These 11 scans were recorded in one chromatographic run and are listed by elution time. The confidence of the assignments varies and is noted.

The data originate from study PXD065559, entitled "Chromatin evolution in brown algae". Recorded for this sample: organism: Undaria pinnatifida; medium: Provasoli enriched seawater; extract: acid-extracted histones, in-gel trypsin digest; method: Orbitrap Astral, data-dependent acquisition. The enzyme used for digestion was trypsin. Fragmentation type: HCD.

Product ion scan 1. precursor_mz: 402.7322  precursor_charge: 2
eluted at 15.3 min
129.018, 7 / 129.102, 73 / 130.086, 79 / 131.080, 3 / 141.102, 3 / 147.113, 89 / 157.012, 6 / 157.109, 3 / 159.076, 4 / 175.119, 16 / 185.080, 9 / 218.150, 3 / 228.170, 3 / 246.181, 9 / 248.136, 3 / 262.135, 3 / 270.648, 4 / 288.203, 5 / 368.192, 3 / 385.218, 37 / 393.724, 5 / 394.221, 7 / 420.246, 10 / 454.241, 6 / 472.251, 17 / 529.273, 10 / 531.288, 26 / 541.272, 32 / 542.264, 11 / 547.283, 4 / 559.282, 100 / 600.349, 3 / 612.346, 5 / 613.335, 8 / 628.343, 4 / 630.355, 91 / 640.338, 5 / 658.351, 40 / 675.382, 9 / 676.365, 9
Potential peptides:
1. RLDSSVK (prob. 70%)
Assigned peaks: 147.113 is y1; 246.181 is y2; 420.246 is y4; 385.218 is b3; 472.251 is b4; 559.282 is b5; 658.351 is b6; 129.102 is y1-H2O; 130.086 is y1-NH3; 228.170 is y2-H2O; 368.192 is b3-NH3; 454.241 is b4-H2O; 541.272 is b5-H2O; 640.338 is b6-H2O; 531.288 is a5; 630.355 is a6; 393.724 is precursor-H2O(2+); 394.221 is precursor-NH3(2+)

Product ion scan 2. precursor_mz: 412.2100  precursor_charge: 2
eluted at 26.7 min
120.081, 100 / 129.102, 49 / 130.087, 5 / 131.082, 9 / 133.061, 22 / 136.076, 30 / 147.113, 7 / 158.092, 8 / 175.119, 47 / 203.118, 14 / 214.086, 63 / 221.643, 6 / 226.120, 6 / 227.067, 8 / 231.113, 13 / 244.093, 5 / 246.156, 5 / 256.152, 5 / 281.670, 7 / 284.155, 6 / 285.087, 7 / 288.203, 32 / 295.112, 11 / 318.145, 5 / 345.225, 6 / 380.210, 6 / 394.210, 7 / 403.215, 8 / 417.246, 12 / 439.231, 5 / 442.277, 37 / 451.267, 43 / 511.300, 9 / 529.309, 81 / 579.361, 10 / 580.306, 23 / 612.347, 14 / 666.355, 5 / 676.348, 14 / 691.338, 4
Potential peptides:
1. FM[Oxidation]SPVAR (prob. 98%)
Assigned peaks: 175.119 is y1; 246.156 is y2; 345.225 is y3; 442.277 is y4; 221.643 is y4(2+); 529.309 is y5; 676.348 is y6; 295.112 is b2; 158.092 is y1-NH3; 511.300 is y5-H2O; 256.152 is y5-H2O(2+); 612.347 is y6-CH4SO; 231.113 is b2-CH4SO; 318.145 is b3-CH4SO; 380.210 is precursor-CH4SO(2+); 120.081 is imm. F

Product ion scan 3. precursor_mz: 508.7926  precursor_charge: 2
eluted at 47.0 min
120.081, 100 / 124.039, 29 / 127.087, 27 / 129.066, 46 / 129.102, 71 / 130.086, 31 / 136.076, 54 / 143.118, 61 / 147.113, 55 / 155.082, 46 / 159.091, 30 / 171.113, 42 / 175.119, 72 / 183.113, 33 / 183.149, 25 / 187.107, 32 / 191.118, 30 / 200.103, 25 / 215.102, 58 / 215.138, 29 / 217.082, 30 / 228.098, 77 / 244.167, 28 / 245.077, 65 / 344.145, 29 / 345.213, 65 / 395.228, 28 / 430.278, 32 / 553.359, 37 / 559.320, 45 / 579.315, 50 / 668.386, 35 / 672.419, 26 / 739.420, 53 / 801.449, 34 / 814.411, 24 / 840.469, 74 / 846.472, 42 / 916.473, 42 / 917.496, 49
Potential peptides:
1. VAGPISFPTK (prob. 95%)
Assigned peaks: 147.113 is y1; 345.213 is y3; 579.315 is y5; 395.228 is y7(2+); 846.472 is y8; 171.113 is b2; 129.102 is y1-H2O; 130.086 is y1-NH3; 143.118 is a2; 120.081 is imm. F

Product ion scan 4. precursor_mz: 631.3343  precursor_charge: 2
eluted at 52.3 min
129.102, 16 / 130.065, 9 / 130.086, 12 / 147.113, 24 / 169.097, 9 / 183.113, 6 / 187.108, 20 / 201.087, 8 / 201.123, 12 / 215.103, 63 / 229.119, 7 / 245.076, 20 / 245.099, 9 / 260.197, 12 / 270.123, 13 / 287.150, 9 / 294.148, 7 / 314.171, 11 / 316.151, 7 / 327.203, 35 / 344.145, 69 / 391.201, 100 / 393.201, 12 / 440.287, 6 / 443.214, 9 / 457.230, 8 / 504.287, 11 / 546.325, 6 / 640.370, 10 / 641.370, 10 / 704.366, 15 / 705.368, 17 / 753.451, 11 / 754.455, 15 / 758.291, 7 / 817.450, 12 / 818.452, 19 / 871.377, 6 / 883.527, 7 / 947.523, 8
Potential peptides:
1. QWAQM[Oxidation]DIIIK (prob. 90%)
Assigned peaks: 147.113 is y1; 260.197 is y2; 947.523 is y8; 129.102 is y1-H2O; 130.086 is y1-NH3; 883.527 is y8-CH4SO; 758.291 is b6-H2O; 871.377 is b7-H2O; 287.150 is a2

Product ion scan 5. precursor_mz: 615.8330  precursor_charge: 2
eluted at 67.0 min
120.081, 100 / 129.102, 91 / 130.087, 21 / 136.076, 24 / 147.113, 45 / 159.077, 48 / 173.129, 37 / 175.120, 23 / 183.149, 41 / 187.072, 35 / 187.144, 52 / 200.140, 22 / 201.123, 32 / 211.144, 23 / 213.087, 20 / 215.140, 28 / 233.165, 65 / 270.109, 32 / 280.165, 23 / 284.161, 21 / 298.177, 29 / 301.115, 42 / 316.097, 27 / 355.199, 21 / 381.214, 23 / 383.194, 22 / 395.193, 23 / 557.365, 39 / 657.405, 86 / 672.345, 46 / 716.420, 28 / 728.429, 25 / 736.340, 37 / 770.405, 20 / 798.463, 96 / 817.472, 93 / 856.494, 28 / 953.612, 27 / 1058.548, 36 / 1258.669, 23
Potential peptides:
1. DANITVDELIK (prob. 90%)
Assigned peaks: 147.113 is y1; 716.420 is y6; 817.472 is y7; 187.072 is b2; 301.115 is b3; 129.102 is y1-H2O; 130.087 is y1-NH3; 159.077 is a2

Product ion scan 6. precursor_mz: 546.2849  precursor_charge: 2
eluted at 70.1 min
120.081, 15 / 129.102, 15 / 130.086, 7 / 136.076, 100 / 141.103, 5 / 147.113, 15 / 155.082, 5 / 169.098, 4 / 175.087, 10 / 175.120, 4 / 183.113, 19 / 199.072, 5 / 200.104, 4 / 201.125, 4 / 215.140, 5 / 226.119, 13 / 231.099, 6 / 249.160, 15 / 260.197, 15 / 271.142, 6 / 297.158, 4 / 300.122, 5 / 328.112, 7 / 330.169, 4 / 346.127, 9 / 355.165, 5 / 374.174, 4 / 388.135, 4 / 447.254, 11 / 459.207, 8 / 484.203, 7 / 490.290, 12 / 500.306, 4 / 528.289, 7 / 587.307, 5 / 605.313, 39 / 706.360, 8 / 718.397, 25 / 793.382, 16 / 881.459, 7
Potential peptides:
1. [Gln->pyro-Glu]-QVYLDTEIK (prob. 99%)
Assigned peaks: 147.113 is y1; 260.197 is y2; 490.290 is y4; 605.313 is y5; 718.397 is y6; 881.459 is y7; 374.174 is b3; 129.102 is y1-H2O; 130.086 is y1-NH3; 587.307 is y5-H2O; 183.113 is a2; 231.099 is int(TE); 328.112 is int(DTE-H2O); 346.127 is int(DTE); 459.207 is int(LDTE); 136.076 is imm. Y

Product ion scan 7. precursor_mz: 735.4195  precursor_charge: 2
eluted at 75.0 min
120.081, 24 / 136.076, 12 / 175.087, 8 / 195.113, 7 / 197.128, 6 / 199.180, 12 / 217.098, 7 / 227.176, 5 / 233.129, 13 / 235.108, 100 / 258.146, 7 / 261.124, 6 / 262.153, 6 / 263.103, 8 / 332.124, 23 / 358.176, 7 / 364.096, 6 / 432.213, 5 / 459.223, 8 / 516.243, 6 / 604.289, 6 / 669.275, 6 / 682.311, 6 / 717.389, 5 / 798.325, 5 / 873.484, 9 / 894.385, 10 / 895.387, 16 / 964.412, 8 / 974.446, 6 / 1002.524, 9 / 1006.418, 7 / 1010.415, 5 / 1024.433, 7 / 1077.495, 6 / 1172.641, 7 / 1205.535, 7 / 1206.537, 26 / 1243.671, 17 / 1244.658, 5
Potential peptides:
1. IIAGLEGVLLNDSR (prob. 90%)
Assigned peaks: 262.153 is y2; 717.389 is y6; 873.484 is y8; 1002.524 is y9; 1172.641 is y11; 1243.671 is y12; 227.176 is b2; 199.180 is a2

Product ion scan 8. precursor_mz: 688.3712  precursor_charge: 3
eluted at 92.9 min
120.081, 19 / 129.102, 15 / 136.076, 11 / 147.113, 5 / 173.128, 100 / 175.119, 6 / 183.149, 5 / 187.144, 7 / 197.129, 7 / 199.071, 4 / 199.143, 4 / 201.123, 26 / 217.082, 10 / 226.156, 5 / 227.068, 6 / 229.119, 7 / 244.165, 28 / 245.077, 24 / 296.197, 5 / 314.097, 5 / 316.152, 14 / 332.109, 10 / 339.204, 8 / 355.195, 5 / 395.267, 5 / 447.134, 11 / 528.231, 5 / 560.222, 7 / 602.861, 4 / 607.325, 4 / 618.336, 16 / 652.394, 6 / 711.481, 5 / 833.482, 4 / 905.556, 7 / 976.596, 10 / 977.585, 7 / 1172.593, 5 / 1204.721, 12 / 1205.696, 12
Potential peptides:
1. SLDESDLVDIAGHILLQPK (prob. 98%)
Assigned peaks: 147.113 is y1; 244.165 is y2; 711.481 is y6; 905.556 is y8; 976.596 is y9; 1204.721 is y11; 602.861 is y11(2+); 652.394 is y12(2+); 201.123 is b2; 316.152 is b3; 129.102 is y1-H2O; 226.156 is y2-H2O; 355.195 is y3-NH3; 173.128 is a2; 199.071 is int(ES-H2O); 217.082 is int(ES); 227.068 is int(DE-H2O); 229.119 is int(LD); 245.077 is int(DE); 314.097 is int(DES-H2O); 332.109 is int(DES); 339.204 is int(LQP); 447.134 is int(DESD)

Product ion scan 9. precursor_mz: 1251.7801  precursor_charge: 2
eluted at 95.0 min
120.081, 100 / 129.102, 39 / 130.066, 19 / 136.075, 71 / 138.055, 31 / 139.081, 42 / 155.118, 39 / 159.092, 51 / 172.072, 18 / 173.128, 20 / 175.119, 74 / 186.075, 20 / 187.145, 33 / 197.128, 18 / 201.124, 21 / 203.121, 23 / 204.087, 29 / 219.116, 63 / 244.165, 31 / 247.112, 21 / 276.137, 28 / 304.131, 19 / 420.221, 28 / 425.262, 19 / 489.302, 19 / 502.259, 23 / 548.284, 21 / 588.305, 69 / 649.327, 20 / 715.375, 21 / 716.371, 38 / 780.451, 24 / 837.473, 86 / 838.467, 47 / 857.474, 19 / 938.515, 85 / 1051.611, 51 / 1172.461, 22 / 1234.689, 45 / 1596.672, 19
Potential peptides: unassigned

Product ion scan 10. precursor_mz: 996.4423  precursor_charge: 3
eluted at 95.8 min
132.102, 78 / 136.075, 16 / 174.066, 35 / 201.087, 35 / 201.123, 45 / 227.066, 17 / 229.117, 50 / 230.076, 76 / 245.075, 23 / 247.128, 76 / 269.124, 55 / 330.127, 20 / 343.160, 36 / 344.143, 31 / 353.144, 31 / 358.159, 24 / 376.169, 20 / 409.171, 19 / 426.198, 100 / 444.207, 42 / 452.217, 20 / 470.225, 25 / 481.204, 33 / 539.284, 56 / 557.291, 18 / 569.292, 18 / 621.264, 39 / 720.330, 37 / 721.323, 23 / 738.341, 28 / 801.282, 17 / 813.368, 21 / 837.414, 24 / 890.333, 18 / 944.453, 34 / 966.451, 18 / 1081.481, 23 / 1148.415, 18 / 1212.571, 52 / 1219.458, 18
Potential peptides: not identified

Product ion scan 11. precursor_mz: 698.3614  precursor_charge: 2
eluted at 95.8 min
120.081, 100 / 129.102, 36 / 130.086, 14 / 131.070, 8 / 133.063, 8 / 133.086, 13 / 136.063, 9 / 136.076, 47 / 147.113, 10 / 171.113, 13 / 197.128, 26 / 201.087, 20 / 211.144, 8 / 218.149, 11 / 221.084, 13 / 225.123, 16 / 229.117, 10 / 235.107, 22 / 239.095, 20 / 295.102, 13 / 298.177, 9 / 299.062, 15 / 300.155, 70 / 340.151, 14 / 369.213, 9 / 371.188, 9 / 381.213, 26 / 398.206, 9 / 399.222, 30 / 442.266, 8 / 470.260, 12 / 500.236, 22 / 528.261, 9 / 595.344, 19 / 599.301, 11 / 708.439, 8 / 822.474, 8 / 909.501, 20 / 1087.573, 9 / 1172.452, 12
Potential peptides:
1. [Gln->pyro-Glu]-QIDFSNITIYAK (prob. 99%)
Assigned peaks: 147.113 is y1; 218.149 is y2; 381.213 is y3; 595.344 is y5; 708.439 is y6; 822.474 is y7; 909.501 is y8; 225.123 is b2; 340.151 is b3; 129.102 is y1-H2O; 130.086 is y1-NH3; 197.128 is a2; 229.117 is int(ID); 235.107 is int(FS); 442.266 is int(NITI); 120.081 is imm. F; 136.076 is imm. Y